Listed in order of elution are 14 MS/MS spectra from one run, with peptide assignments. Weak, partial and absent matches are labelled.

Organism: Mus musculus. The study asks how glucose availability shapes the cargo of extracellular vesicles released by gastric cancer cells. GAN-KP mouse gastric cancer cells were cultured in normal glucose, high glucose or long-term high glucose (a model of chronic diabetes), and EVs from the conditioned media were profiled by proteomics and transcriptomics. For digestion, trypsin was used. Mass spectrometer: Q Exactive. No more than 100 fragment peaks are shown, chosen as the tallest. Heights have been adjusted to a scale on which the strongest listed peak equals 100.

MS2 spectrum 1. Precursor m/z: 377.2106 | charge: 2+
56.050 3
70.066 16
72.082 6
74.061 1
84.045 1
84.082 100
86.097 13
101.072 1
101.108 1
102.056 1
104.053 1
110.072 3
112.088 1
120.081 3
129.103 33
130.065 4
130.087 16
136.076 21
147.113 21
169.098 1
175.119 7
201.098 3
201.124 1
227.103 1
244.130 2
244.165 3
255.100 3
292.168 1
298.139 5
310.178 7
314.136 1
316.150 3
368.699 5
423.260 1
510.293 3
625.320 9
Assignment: not identified

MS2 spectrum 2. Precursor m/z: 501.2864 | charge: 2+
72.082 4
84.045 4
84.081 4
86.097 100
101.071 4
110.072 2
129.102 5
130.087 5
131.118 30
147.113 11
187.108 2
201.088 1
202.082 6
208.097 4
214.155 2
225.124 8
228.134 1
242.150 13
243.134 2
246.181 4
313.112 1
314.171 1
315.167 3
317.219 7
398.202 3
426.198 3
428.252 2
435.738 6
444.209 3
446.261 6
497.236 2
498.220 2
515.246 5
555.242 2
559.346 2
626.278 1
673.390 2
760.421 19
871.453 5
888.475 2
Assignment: LQSNIEAVK
P(correct): 0.99
Ions assigned:
- imm. L/I, 86.10
- y7, 760.42
- b2, 242.15
- y1, 147.11
- b2-NH3, 225.12
- y3, 317.22
- y8-H2O++, 435.74
- internal SN, 202.08
- y4, 446.26
- y1-H2O, 129.10
- y8-NH3, 871.45
- y1-NH3, 130.09
- imm. V, 72.08
- imm. K-NH3, 84.08
- y2, 246.18
- imm. E-H2O, 84.05
- imm. Q, 101.07
- internal SNI, 315.17
- internal SNIE, 444.21
- b4-NH3, 426.20
- y5, 559.35
- y6, 673.39
- y8, 888.48
- internal IE, 243.13
- y4-H2O, 428.25
- a2, 214.16
- internal IEA, 314.17
- internal NI, 228.13
- internal EA, 201.09

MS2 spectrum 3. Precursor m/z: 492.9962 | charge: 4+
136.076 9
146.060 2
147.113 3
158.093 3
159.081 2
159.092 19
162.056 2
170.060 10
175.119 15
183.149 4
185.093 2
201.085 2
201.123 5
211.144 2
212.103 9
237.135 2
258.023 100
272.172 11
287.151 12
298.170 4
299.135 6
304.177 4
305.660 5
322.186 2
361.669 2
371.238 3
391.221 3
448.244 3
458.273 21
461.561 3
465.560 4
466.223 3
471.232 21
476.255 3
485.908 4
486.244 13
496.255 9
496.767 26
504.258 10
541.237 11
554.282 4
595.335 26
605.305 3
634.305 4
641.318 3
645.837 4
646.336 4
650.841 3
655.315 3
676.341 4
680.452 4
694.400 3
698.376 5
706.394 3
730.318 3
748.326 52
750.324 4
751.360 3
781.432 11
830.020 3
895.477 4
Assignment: no peptide assigned

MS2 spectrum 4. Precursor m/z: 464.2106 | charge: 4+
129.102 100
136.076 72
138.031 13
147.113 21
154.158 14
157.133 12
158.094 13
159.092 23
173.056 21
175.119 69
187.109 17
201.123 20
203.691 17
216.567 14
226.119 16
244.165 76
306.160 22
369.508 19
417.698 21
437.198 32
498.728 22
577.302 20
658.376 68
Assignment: unknown

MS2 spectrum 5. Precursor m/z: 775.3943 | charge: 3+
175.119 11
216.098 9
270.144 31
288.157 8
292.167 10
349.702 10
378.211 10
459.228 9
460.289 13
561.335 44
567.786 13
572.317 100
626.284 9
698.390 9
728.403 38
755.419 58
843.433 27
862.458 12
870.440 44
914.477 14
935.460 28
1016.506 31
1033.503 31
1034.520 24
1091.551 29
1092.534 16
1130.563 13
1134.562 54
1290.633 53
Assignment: unidentified

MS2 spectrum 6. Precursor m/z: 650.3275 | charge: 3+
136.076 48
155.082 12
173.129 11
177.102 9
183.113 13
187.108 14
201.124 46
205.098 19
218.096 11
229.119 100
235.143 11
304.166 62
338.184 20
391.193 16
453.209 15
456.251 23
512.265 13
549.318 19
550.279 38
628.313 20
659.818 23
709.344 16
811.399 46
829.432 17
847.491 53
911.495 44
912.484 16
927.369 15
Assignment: IDVGFVYDEPGHAVM[Oxidation]RK
P(correct): 0.90
Ions assigned:
- b2, 229.12
- internal VGF, 304.17
- y8-CH4SO, 847.49
- imm. Y, 136.08
- y14++, 811.40
- a2, 201.12
- y8, 911.50
- y8++, 456.25
- y11++, 659.82
- y4, 549.32
- internal GF, 205.10
- y12++, 709.34
- y9-NH3++, 512.27
- internal PG, 155.08
- internal GF-CO, 177.10

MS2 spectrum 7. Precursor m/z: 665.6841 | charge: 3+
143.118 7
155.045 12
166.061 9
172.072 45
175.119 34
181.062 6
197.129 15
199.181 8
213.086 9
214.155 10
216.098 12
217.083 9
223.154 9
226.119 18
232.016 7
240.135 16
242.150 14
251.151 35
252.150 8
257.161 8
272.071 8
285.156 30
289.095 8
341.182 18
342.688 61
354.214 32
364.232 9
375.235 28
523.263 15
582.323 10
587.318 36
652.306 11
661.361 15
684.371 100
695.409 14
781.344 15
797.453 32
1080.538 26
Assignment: ESGLETPQKVELPPDVTR
P(correct): 0.90
Ions assigned:
- y6, 684.37
- y6++, 342.69
- y5, 587.32
- y1, 175.12
- internal PQK, 354.21
- y7, 797.45
- y5-H2O++, 285.16
- y3, 375.24
- internal PQ, 226.12
- internal PQKVEL, 695.41
- internal PQKVE, 582.32
- internal PD, 213.09
- b2, 217.08
- internal QK, 257.16

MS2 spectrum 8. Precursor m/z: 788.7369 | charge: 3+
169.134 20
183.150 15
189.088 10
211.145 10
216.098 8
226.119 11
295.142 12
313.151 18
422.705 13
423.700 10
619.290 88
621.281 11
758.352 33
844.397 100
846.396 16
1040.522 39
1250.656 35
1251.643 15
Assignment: SESAQVSPNTIPLPVPQPNTC[Carbamidomethyl]K
P(correct): 0.60
Ions assigned:
- y7, 844.40
- y5, 619.29
- y9, 1040.52
- y11, 1250.66
- internal PNT, 313.15
- internal IP-CO, 183.15
- y7++, 422.71
- internal PNT-H2O, 295.14
- internal PQ, 226.12
- internal IP, 211.15
- a2, 189.09
- internal NT, 216.10

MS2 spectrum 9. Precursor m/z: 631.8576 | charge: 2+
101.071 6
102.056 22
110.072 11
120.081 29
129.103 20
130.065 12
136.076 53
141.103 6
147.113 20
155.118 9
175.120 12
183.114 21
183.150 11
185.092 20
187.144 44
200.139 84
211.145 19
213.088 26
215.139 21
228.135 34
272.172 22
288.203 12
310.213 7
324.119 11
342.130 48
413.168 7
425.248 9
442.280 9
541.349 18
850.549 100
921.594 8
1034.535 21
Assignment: DPEAPLVVPGLR
P(correct): 0.99
Ions assigned:
- y8, 850.55
- b3, 342.13
- b2, 213.09
- imm. E, 102.06
- a2, 185.09
- y5, 541.35
- y1, 175.12
- y2, 288.20
- b3-H2O, 324.12
- y4, 442.28
- y4-NH3, 425.25
- y9, 921.59
- b4, 413.17
- internal PLV, 310.21

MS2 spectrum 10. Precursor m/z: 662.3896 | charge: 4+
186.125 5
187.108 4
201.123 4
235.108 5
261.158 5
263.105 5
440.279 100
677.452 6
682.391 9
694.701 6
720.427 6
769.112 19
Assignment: no peptide assigned

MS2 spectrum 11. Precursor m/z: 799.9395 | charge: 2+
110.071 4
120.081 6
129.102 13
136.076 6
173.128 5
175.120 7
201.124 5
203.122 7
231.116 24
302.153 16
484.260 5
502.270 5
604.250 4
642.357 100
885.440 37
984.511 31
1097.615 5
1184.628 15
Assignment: VMALSLVGADPEQLR
P(correct): 0.99
Ions assigned:
- y5, 642.36
- y8, 885.44
- y9, 984.51
- b2, 231.12
- b3, 302.15
- y11, 1184.63
- y1, 175.12
- a2, 203.12
- internal LS-CO, 173.13
- internal LS, 201.12
- b5-H2O, 484.26
- b5, 502.27

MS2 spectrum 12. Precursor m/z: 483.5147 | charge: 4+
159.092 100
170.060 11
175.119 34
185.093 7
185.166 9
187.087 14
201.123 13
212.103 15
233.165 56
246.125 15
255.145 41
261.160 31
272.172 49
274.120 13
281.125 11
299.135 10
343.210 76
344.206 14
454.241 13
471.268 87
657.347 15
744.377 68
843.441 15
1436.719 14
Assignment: FLTTTPNSLLVSWQAPR
P(correct): 0.99
Ions assigned:
- imm. W, 159.09
- y4, 471.27
- y3, 343.21
- y6, 744.38
- a2, 233.17
- y2, 272.17
- y2-NH3, 255.15
- y1, 175.12
- b2, 261.16
- y7, 843.44
- internal SW-CO, 246.13
- internal PN, 212.10
- y5, 657.35
- y4-NH3, 454.24
- internal SW, 274.12
- internal SL, 201.12
- internal PNS-H2O, 281.13
- internal PNS, 299.14

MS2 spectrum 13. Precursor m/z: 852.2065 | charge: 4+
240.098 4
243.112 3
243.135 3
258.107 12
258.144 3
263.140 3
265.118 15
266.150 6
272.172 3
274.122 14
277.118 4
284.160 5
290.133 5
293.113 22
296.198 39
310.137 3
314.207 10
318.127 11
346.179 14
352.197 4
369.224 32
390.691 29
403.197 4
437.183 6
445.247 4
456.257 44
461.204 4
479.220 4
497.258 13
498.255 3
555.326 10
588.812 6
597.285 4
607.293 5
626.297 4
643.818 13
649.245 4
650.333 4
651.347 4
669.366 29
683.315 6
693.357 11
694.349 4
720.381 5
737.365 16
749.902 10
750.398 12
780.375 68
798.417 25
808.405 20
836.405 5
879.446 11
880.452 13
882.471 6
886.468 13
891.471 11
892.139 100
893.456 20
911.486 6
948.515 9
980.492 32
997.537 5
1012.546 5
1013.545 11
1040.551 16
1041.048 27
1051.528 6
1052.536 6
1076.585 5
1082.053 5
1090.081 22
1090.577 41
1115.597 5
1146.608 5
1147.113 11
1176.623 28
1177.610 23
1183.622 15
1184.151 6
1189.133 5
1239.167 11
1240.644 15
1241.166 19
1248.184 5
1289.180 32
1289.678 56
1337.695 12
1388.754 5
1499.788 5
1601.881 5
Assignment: VTIMWTPPDSVVSGYRVEVLPVSLPGEHGQR
P(correct): 0.90
Ions assigned:
- y25+++, 892.14
- y7, 780.38
- y12, 1289.68
- y20++ M+1, 1090.58
- b3-H2O, 296.20
- y9, 980.49
- y24++, 1289.18
- y7++, 390.69
- y11, 1176.62
- y19++ M+1, 1041.05
- y20++, 1090.08
- y8, 893.46
- y19++, 1040.55
- y23++, 1240.64
- internal TIM, 346.18
- y4, 497.26
- y14-H2O++, 750.40
- y25++, 1337.70
- internal MW, 318.13
- b3, 314.21
- y11++, 588.81
- y6, 683.32
- internal PVS-H2O, 266.15
- y14-H2O, 1499.79
- y13, 1388.75
- internal PVS, 284.16
- internal MW-CO, 290.13
- b20++, 1115.60
- b4, 445.25
- y5, 626.30
- internal PPD, 310.14
- internal PDSVV, 498.26

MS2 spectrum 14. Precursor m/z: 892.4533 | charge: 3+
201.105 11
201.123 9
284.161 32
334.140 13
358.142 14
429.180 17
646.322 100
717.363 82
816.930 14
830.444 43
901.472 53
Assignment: TSLYLASSASAEFFADIALAPMEAAK
P(correct): 0.60
Ions assigned:
- y6, 646.32
- y7, 717.36
- y9, 901.47
- y8, 830.44
- b3-H2O, 284.16
- internal APME, 429.18
- internal PME, 358.14
- internal FAD, 334.14
- y4-NH3++, 201.11
- y2-NH3, 201.12